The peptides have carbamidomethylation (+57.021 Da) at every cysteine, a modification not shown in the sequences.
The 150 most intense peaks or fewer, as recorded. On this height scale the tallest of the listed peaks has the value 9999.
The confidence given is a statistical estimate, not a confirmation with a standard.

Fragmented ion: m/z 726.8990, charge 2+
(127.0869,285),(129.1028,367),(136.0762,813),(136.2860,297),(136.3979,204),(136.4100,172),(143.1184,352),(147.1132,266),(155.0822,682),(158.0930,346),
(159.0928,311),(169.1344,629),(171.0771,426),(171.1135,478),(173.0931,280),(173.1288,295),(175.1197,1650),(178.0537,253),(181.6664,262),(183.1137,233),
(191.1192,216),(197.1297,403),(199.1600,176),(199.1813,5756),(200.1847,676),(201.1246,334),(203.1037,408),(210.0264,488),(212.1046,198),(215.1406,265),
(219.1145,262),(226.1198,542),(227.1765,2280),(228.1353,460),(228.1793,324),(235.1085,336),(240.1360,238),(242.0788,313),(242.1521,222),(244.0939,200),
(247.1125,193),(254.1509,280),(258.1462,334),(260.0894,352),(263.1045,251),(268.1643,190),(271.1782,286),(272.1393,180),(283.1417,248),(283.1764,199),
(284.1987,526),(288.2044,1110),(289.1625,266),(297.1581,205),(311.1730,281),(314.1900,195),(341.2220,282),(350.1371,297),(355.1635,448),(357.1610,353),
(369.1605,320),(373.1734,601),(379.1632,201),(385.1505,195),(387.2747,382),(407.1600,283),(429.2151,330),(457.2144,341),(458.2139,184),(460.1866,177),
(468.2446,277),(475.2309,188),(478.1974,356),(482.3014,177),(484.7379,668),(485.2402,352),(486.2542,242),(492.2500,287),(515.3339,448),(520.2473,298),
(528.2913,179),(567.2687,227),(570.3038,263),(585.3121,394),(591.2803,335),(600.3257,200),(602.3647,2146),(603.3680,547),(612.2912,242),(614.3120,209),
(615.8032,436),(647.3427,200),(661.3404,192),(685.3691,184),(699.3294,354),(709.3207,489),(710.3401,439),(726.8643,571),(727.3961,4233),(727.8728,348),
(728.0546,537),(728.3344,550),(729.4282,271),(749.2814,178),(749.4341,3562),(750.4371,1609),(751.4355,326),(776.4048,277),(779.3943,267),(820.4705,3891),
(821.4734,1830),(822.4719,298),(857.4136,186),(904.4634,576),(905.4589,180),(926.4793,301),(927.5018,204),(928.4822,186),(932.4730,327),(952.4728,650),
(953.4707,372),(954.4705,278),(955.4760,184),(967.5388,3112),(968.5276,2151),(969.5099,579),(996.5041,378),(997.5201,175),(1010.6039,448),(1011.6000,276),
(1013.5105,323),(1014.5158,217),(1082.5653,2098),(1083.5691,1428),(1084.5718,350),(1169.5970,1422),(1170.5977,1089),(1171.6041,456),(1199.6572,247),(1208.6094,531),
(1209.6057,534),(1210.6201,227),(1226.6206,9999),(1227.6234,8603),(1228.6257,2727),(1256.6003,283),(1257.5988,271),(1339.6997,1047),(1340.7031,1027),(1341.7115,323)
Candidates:
- ILGSDFAFSQVLR (almost certain, 99%)
Modifications: none; Chemical formula: C67H105N17O19; Theoretical neutral mass: 1451.7773 Da; Error: +4.3 ppm; Share of listed intensity explained: 65%; Bonds covered: 12 of 12; Source protein: Leucine-rich repeat LGI family member 4 (LGI4, Q8N135); Residues: 468-480; Protein's organism: Homo sapiens; Precursor neutral mass: 1451.783 Da; Peptide ends: one end was not made by the enzyme
Assigned peaks: [(1226.6206, "y11"), (1227.6234, "y11 M+1"), (199.1813, "a2"), (820.4705, "y7"), (749.4341, "y6"), (967.5388, "y8"), (1228.6257, "y11 M+2"), (227.1765, "b2"), (602.3647, "y5"), (1082.5653, "y9"), (821.4734, "y7 M+1"), (175.1197, "y1"), (750.4371, "y6 M+1"), (1083.5691, "y9 M+1"), (1169.5970, "y10"), (288.2044, "y2"), (1170.5977, "y10 M+1"), (1339.6997, "y12"), (1340.7031, "y12 M+1"), (200.1847, "a2 M+1"), (373.1734, "internal LGSD"), (603.3680, "y5 M+1"), (1209.6057, "y11-NH3"), (1208.6094, "y11-H2O"), (284.1987, "b3"), (171.1135, "internal LG"), (228.1353, "internal QV"), (1171.6041, "y10 M+2"), (515.3339, "y4"), (387.2747, "y3"), (143.1184, "internal LG-CO"), (260.0894, "internal GSD"), (1084.5718, "y9 M+2"), (158.0930, "y1-NH3"), (235.1085, "internal FS"), (258.1462, "internal LGS"), (751.4355, "y6 M+2"), (228.1793, "b2 M+1"), (1341.7115, "y12 M+2"), (242.0788, "internal GSD-H2O"), (822.4719, "y7 M+2"), (350.1371, "internal SDF"), (271.1782, "y2-NH3"), (407.1600, "internal GSDF"), (341.2220, "internal QVL"), (468.2446, "b5-H2O"), (219.1145, "internal FA"), (263.1045, "internal DF"), (486.2542, "b5"), (240.1360, "internal LGS-H2O"), (191.1192, "internal FA-CO")]

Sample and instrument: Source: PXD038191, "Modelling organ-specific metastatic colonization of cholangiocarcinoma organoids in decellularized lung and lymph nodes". The biological material was derived from Homo sapiens. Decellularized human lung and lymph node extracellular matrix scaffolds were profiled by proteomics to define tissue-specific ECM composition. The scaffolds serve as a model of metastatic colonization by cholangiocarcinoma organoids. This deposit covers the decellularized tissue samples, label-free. Experimental condition: material: decellularized lung tissue. Proteolysis: trypsin. MS2 spectra: HCD, acquired on Orbitrap Fusion Lumos.